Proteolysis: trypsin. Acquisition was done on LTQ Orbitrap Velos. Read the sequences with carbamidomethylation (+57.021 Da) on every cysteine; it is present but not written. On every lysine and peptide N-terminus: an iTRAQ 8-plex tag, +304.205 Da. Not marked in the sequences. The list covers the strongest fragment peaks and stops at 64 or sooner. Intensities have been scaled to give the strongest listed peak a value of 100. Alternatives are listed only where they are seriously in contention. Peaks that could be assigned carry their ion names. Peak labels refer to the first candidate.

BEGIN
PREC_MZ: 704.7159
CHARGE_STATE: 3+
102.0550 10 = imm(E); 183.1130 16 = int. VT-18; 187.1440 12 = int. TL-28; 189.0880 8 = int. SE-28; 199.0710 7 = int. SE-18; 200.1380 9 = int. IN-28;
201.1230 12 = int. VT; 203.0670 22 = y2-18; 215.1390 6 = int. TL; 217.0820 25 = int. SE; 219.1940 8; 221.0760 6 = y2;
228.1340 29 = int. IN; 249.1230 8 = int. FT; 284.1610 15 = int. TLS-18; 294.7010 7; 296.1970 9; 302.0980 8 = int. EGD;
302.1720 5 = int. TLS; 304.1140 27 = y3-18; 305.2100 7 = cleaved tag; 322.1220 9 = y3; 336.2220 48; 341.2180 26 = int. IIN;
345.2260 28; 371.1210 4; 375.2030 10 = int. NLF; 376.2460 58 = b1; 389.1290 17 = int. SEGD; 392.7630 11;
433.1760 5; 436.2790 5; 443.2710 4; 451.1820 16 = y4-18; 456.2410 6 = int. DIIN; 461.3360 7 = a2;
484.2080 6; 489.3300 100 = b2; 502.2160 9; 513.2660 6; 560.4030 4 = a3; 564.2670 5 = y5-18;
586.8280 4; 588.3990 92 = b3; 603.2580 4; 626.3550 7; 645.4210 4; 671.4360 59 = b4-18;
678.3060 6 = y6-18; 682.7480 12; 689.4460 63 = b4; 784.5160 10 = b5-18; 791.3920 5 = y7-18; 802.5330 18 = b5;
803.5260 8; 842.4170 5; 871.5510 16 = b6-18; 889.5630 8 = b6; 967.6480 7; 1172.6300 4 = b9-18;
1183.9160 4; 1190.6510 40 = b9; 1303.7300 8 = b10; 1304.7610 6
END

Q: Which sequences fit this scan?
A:
  AIVTLSEGDIINLFTDS: 99%